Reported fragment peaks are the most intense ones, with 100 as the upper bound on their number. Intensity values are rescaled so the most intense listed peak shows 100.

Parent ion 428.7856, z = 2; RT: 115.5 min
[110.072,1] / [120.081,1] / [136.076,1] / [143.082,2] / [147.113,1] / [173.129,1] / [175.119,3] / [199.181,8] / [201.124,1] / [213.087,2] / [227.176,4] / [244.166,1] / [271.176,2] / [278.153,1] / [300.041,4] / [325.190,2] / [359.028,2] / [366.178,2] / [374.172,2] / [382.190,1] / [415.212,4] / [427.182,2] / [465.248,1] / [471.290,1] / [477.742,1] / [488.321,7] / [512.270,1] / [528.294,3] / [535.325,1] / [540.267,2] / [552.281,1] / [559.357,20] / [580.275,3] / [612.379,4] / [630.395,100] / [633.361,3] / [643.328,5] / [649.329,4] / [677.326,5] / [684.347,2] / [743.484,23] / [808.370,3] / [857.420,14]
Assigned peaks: 630.395 = y6 | 743.484 = y7 | 559.357 = y5 | 199.181 = a2 | 488.321 = y4 | 612.379 = y6-H2O | 227.176 = b2 | 175.119 = y1 | 271.176 = y2-NH3 | 143.082 = int. AA | 471.290 = y4-NH3
What it could be:
* LLAASLLR (confidence 0.99)
Mods: none
Precursor error: +2.9 ppm
Intensity explained: 68%
Bonds covered: 5 of 7
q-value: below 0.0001
Organism: Toxoplasma gondii
Measured neutral mass: 855.557 Da
Residues whose order the peaks leave open: S5-L7
Further peaks fit a co-eluting peptide: ISMPDVDLHMK [z=3] - 147.113 = y1 | 201.124 = b2 | 278.153 = y2 | 415.212 = y3 | 528.294 = y4 | 643.328 = y5 | 857.420 = y7

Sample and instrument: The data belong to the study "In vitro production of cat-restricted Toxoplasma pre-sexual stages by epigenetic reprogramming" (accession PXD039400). Species in the dataset: Homo sapiens and Toxoplasma gondii RH. Sample conditions: strain: RH AP2XII-1 mAID / AP2XI-2 mAID; material: infected human foreskin fibroblast cells; genotype: AP2XII-1 and AP2XI-2 conditional double knockdown (auxin-inducible degron); treatment: indole-3-acetic acid (AP2 depletion); time: 48 h; medium: DMEM with 10% fetal bovine serum. Proteolysis: trypsin. These spectra were measured on Q Exactive HF.